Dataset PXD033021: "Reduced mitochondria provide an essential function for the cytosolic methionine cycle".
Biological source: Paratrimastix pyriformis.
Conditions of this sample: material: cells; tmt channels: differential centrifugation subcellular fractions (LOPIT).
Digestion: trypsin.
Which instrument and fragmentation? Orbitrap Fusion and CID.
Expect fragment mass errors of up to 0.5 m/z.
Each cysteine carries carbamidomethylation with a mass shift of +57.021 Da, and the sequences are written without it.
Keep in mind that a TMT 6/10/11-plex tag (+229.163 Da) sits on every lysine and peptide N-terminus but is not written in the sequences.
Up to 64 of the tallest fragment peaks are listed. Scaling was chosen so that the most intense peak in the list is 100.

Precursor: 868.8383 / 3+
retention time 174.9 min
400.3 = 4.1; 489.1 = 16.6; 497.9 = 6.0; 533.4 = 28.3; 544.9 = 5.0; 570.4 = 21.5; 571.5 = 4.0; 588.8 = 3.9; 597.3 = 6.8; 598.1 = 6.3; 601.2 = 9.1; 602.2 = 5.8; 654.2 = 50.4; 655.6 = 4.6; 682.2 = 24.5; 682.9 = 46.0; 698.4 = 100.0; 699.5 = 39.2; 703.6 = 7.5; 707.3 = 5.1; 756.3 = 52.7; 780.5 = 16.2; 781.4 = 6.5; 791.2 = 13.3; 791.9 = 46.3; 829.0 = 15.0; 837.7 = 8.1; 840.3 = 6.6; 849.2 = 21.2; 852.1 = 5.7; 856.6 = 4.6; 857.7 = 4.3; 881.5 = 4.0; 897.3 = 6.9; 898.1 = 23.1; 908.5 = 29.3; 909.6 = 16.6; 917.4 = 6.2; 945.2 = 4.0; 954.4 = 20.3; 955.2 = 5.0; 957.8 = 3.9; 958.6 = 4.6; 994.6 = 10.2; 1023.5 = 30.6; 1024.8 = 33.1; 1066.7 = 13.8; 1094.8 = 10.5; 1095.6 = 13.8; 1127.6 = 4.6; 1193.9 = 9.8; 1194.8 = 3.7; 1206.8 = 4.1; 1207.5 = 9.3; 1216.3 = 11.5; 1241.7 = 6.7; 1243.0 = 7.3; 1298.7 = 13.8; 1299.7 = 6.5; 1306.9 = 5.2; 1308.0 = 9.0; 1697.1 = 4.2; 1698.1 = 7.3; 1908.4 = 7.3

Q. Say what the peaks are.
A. 601.2 -> y5; 698.4 -> y6; 908.5 -> y8; 1023.5 -> y9; 1241.7 -> y11; 1298.7 -> y12; 400.3 -> b2; 570.4 -> b4; 780.5 -> b6; 881.5 -> b7; 994.6 -> b8; 533.4 -> b9^2; 1193.9 -> b10; 1306.9 -> b11; 654.2 -> b11^2; 682.9 -> b12^2; 756.3 -> b13^2; 791.9 -> b14^2; 1697.1 -> b15; 849.2 -> b15^2; 954.4 -> b17^2; 945.2 -> b17-18^2; 1206.8 -> b22-18^2; 1094.8 -> y21-17^2 or y10; 571.5 -> b4 iso1; 699.5 -> y6 iso1; 781.4 -> b6 iso1; 909.6 -> y8 iso1; 1194.8 -> b10 iso1; 1299.7 -> y12 iso1

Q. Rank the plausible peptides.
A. AVGLPITLAQLGFADPLPPDTIR 0.99

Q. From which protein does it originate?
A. Glycerol dehydrogenase (PAPYR_6299, A0ABQ8UFL2), residues 309 to 331.

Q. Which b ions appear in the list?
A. b2, b4, b6, b7, b8, b9, b10, b11, b12, b13, b14, b15 and b17.

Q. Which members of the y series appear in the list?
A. y5, y6, y8, y9, y11 and y12.

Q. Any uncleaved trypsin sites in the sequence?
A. No missed cleavages.